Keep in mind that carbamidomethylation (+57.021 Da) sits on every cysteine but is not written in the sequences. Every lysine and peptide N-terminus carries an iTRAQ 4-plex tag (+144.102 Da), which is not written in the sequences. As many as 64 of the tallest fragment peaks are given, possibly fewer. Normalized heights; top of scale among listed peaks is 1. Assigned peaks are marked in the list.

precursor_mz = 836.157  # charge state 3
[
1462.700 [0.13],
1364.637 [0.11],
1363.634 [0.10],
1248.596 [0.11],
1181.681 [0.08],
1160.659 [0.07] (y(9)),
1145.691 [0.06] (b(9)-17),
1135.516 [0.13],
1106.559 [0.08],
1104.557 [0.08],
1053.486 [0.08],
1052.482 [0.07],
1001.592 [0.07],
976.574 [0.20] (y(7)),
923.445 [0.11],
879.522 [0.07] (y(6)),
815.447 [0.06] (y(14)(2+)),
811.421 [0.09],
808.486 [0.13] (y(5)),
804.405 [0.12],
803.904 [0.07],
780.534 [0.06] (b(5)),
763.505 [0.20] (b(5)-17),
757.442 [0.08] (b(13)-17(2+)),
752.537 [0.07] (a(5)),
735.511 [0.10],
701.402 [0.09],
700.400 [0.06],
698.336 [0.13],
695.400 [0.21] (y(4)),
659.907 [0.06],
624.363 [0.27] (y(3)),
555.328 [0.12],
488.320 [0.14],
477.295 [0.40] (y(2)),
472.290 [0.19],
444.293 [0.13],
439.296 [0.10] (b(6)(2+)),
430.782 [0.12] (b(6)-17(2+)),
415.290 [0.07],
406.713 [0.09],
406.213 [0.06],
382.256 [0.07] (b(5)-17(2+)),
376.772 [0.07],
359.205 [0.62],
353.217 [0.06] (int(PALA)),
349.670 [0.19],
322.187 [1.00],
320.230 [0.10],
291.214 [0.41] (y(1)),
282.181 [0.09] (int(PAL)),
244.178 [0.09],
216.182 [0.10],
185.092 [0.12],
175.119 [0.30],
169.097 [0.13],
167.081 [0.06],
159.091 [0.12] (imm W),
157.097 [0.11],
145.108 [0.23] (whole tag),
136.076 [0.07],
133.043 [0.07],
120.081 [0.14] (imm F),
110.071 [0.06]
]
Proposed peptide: RRPILPPTSPSPSPALAFWK, 99%
Modified residues: only the fixed ones
Monoisotopic mass: 2505.4464 Da
Intensity explained: 36%
Backbone bonds with an ion: 10 of 19
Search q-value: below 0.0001
Precursor neutral mass: 2505.449 Da
Order not fixed by the main ion series: R1-L5, P7-S11, P12-S13

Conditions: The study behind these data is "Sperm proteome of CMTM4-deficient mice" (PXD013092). The sample was prepared from Mus musculus. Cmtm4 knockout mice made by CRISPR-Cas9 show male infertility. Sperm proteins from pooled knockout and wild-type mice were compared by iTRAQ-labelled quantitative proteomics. Sample conditions: material: sperm; itraq mix: Cmtm4 knockout and wild type. The enzyme used for digestion was trypsin. Analysis was carried out on Q Exactive.